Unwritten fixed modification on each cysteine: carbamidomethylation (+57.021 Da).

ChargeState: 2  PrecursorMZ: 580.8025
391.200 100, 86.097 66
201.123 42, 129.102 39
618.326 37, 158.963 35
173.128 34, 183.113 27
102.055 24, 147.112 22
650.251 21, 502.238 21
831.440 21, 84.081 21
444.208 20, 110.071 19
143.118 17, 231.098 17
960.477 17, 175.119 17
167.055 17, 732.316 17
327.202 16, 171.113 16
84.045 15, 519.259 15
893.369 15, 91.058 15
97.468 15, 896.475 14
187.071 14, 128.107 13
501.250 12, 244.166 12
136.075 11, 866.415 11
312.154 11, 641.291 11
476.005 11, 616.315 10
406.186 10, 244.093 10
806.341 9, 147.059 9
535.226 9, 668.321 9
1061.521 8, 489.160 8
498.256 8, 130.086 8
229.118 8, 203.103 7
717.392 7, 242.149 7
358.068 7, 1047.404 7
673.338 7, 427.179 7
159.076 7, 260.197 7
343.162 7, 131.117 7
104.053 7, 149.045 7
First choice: VTENVVQPM(ox)K - confident
Elemental formula: C49H85N13O17S
Monoisotopic mass: 1159.5907 Da
Species: Homo sapiens
Residues whose order the peaks leave open: P8-M9
Identified fragments: 147.11 y1+ +K; 391.20 y3+ +PM(ox); 519.26 y4+ +Q; 618.33 y5+ +V; 717.39 y6+ +V; 831.44 y7+ +N; 960.48 y8+ +E; 1061.52 y9+ +T; 201.12 b2+ +VT; 444.21 b4+ +EN; 129.10 y1-H2O+; 130.09 y1-NH3+; 327.20 y3-CH4SO+; 501.25 y4-H2O+; 502.24 y4-NH3+; 896.48 y8-CH4SO+; 183.11 b2-H2O+; 312.15 b3-H2O+; 427.18 b4-NH3+; 173.13 a2+; 343.16 internal-ENV; 84.05 imm(E-H2O); 84.08 imm(K-NH3); 102.06 imm(E); 104.05 imm(M)

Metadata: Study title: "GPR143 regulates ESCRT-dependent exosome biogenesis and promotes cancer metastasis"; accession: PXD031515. Sample organism: Homo sapiens. Note that the instrument was Q Exactive.